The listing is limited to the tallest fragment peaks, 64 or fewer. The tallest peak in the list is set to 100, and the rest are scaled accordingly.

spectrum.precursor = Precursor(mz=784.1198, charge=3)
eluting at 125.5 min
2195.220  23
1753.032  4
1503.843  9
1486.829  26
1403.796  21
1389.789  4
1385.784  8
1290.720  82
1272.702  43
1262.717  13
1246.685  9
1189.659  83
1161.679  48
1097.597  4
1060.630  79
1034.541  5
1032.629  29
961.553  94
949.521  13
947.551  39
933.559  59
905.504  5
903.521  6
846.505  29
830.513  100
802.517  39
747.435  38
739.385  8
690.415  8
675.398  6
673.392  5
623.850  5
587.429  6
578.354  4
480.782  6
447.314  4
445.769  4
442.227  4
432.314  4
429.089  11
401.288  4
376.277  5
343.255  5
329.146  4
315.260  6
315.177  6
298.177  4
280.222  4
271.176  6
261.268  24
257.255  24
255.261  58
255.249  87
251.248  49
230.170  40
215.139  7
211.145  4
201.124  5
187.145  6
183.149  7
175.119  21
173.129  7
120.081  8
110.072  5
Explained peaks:
175.119	y_1 +R
401.288	y_3 +LI
690.415	y_6 +STT
747.435	y_7 +G
846.505	y_8 +V
947.551	y_9 +T
1161.679	y_11 +TL
1389.789	y_13 +VE
587.429	b_1 +(tmt)-K(tmt)
830.513	b_4 +GGE
961.553	b_5 +M
1060.630	b_6 +V
1189.659	b_7 +E
1290.720	b_8 +T
1403.796	b_9 +L
271.176	y_2-NH3
673.392	y_6-NH3
1272.702	b_8-H2O
1385.784	b_9-H2O
1486.829	b_10-H2O
802.517	a_4
933.559	a_5
1032.629	a_6
1262.717	a_8
173.129	internal TV-CO
187.145	internal TL-CO
201.124	internal TV
215.139	internal TL
230.170	whole tag
Likeliest peptide: (tmt)-K(tmt)GGEMVETLTVGSTTLIR (prob. 99%)
Calculated mass: 2349.3343 Da; Precursor error: +1.4 ppm; Explained intensity: 69%; Cleavages seen: 12 of 17; Species: Cyprinodon variegatus; Measured neutral mass: 2349.338 Da

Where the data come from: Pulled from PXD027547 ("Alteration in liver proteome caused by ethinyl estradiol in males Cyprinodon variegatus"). Sample organism: Cyprinodon variegatus. Sample conditions: run type: fraction series; material: liver; sex: male; TMT mix: 5 ethinyl estradiol 100 ng/L pools and 5 solvent control (DMSO) pools; time: 7 days exposure. Enzyme: trypsin. MS instrument: LTQ Orbitrap Elite.